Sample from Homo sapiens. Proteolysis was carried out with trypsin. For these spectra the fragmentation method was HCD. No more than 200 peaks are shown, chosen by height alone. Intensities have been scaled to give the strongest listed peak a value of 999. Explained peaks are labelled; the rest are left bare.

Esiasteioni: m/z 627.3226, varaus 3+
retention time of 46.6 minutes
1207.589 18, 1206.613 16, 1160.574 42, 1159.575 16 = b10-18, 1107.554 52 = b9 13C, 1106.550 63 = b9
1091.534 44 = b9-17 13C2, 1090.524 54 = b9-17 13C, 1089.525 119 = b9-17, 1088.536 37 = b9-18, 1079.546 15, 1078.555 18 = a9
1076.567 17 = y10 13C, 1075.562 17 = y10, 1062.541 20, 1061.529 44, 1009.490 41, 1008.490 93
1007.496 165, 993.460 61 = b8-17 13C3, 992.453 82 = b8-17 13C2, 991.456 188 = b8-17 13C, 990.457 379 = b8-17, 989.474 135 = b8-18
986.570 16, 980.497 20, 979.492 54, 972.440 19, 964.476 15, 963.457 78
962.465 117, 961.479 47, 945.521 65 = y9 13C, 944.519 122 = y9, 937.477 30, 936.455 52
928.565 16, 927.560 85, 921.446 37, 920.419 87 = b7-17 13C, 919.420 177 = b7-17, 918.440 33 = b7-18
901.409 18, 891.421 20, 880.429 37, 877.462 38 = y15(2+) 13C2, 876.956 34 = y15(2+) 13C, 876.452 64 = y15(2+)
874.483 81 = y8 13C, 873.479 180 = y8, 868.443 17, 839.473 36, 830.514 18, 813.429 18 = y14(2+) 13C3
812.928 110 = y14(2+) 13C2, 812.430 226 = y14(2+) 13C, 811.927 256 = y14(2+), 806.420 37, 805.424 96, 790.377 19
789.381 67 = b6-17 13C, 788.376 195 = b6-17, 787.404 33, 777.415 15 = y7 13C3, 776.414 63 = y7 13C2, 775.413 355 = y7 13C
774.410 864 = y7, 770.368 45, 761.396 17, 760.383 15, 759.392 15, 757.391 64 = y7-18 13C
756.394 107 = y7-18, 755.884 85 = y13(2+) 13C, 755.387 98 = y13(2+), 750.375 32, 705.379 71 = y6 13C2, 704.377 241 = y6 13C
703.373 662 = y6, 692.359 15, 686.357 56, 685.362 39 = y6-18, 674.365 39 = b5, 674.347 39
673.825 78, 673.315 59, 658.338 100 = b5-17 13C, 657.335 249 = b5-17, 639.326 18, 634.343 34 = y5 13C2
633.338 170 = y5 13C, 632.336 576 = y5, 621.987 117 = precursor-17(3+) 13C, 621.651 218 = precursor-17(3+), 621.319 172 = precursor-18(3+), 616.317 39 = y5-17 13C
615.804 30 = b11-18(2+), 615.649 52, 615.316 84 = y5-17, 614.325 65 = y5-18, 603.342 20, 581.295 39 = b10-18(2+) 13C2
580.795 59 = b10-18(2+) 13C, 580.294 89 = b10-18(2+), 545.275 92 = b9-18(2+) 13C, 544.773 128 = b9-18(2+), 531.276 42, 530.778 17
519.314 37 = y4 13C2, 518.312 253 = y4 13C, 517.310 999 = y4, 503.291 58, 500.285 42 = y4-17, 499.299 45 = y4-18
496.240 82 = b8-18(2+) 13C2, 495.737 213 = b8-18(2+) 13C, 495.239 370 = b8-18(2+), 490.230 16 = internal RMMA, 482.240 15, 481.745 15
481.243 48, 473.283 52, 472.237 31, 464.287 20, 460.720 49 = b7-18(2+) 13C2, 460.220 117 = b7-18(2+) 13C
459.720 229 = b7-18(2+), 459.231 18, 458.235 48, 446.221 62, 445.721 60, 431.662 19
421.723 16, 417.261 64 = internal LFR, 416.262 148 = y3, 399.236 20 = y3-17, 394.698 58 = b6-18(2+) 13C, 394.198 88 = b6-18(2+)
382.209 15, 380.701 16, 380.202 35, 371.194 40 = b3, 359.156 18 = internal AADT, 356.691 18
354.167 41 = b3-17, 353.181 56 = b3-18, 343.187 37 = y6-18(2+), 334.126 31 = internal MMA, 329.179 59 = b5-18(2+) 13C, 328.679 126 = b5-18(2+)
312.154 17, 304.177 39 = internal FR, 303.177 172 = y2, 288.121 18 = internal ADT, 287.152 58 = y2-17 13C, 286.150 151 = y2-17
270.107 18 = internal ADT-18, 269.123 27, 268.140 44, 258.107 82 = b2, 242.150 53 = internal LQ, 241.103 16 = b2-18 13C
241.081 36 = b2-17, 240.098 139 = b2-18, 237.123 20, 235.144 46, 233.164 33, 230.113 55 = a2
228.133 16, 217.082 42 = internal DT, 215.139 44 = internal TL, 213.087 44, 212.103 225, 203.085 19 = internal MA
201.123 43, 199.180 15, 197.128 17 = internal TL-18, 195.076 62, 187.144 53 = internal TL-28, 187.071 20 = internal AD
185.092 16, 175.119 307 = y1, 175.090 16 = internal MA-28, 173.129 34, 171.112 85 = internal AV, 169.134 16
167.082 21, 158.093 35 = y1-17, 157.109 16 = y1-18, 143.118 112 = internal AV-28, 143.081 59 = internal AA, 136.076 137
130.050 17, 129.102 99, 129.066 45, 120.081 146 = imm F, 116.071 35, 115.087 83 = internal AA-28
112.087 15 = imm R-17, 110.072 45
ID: QELFRMMAVAADTLQR, 0.99
Modifications: none | Chemical formula: C80H134N24O24S2 | Explained intensity: 79% | Cleavages seen: 14 of 15 | Protein: Beta-Ala-His dipeptidase (CNDP1, Q96KN2) | Protein's organism: Homo sapiens | Stretches of unproven order: F4-R5